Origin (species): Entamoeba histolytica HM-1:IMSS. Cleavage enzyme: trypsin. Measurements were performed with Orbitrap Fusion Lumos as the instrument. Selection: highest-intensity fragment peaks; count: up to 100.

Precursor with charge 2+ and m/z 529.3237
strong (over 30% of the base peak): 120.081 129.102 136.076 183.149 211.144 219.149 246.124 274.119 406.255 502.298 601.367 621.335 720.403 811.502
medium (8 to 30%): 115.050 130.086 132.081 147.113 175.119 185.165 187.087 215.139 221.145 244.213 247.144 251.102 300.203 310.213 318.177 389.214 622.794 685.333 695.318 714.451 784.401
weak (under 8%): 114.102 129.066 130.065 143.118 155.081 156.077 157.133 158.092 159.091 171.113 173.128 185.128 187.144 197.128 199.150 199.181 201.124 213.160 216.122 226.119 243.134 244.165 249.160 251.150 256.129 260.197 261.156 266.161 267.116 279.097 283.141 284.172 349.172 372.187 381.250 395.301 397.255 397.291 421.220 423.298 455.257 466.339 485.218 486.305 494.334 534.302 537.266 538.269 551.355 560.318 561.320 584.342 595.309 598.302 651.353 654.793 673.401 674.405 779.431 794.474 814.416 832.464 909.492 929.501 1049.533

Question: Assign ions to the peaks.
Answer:
y1: 147.113
y2: 261.156
y3: 318.177
y4: 389.214
y5: 502.298
y6: 601.367
y7: 714.451
y8: 811.502
y8 2+: 406.255
b2: 247.144
y1-H2O: 129.102
y1-NH3: 130.086
y4-NH3: 372.187
y6-NH3: 584.342
y8-NH3: 794.474
a2: 219.149
internal-VPI: 310.213
internal-PIVI: 423.298
internal-PIVIA: 494.334
internal-PIVIAG: 551.355
F immonium: 120.081

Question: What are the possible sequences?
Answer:
  FVPIVIAGNK (almost certain, 99%)

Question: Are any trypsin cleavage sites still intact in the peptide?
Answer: No, none.

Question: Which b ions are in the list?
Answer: b2.

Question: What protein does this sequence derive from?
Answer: Ras family GTPase (EHI_004860, C4M081), residues 114 to 123.